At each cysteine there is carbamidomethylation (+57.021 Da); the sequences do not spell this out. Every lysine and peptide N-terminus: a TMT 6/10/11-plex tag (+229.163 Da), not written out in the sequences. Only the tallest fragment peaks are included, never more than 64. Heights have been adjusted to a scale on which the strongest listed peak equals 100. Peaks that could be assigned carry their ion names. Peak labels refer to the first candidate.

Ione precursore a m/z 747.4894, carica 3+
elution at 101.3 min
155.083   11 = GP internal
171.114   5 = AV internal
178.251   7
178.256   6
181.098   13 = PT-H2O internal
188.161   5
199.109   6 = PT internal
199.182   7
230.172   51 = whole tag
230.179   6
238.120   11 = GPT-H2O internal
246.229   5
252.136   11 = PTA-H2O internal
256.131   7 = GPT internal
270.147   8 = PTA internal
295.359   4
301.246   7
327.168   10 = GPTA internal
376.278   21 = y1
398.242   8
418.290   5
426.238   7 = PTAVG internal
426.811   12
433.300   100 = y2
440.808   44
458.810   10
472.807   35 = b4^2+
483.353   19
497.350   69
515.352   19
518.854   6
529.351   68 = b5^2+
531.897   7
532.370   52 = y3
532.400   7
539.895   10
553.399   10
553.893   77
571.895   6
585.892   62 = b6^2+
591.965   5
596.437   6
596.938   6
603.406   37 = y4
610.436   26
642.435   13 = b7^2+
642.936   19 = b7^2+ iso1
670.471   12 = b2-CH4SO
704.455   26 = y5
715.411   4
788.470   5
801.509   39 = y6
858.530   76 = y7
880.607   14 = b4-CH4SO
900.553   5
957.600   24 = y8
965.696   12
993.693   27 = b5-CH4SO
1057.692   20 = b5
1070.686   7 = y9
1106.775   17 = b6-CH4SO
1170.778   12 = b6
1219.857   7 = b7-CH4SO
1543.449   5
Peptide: M[+15.9949]KPLIIIVGPTAVGK [firm, 99%]
PTMs: oxidation on M1
Formula: C96[13C]12H189N20[15N]3O24S
Mass error: +6.8 ppm
Share of listed intensity explained: 66%
Protein match: tRNA dimethylallyltransferase (miaA, B8FWE4)
Organism: Desulfitobacterium hafniense
Precursor neutral mass: 2239.446 Da
Residues the ladder does not order: M1-L4

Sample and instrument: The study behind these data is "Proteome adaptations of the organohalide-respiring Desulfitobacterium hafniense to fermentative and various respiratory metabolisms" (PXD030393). The biological source of the sample is Desulfitobacterium hafniense DCB-2. The sample: strain: DCB-2; material: cells; extract: OFF-Gel peptide fraction; fraction: 12. Digestion of the proteins employed trypsin. Which instrument and fragmentation? Orbitrap Fusion Lumos and HCD.